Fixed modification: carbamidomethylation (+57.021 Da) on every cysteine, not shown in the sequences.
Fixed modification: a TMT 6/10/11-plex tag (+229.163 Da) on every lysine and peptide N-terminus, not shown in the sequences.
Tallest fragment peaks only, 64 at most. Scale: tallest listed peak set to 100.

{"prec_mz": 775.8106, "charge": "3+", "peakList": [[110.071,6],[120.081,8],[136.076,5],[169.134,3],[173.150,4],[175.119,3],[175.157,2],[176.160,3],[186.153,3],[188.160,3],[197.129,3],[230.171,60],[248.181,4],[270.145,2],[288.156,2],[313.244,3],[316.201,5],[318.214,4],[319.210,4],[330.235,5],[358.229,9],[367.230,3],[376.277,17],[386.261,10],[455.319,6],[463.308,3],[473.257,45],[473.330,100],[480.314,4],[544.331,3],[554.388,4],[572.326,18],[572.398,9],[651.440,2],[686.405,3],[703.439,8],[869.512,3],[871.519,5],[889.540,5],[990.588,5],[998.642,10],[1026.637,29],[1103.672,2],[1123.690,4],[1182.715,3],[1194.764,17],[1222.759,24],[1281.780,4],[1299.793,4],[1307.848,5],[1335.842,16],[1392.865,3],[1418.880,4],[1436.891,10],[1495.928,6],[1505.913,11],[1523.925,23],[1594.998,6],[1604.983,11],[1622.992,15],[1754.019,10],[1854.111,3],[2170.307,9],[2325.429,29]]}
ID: QDVPKPVLTSVMVPK
Est. probability: 99%
Modified residues: only the fixed ones
Monoisotopic mass: 2324.4110 Da
Precursor mass error: -0.4 ppm
Explained intensity: 84%
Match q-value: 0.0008
Neutral mass: 2324.410 Da
Residues the ladder does not order: P4-K5
Fragment matches:
169.13	int VP-CO
197.13	int VP
230.17	tag ion
270.15	int TSV-H2O
288.16	int TSV
330.24	a1
358.23	b1
376.28	y1
455.32	y2-H2O
473.26	b2
473.33	y2
544.33	a3
554.39	y3-H2O
572.33	b3
572.40	y3
651.44	int VPKP
703.44	y4
889.54	y6
990.59	y7
998.64	a5
1026.64	b5
1103.67	y8
1123.69	b6
1194.76	a7
1222.76	b7
1281.78	y10-H2O
1299.79	y10
1307.85	a8
1335.84	b8
1418.88	b9-H2O
1436.89	b9
1495.93	a10
1505.91	b10-H2O
1523.93	b10
1595.00	a11
1604.98	b11-H2O
1622.99	b11
1754.02	b12
2325.43	precursor

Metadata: This sample is of Homo sapiens origin. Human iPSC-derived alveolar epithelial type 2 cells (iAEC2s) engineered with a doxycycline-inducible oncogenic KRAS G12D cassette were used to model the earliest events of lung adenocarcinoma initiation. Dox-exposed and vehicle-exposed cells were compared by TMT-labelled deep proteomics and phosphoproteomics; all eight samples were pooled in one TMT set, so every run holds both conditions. Recorded for this sample: strain: iPSC line with NKX2-1 GFP and SFTPC tdTomato reporters; material: iPSC-derived alveolar epithelial type 2 cells; genotype: doxycycline-inducible KRAS G12D in AAVS1; extract: whole proteome; tmt mix: doxycycline vs vehicle. enzyme=trypsin. The data come from Q Exactive HF-X. Fragment m/z values are singly charged equivalents where a charge could be assigned, and as recorded otherwise.